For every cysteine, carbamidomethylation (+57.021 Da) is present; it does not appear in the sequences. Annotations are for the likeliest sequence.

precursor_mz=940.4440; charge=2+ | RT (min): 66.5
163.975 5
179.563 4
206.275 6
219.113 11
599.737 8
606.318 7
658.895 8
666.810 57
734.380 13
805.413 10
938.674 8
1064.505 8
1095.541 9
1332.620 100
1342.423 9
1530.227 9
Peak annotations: 666.810 [b11²⁺], 805.413 [y9], 1332.620 [b11]
Peptide candidates:
1) NKRDQCCIISGESGAGK 60%
Measured neutral mass: 1878.873 Da

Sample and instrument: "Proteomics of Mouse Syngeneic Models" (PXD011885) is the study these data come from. The biological source of the sample is Mus musculus. Digestion protease: trypsin. Measured on Q Exactive (HCD).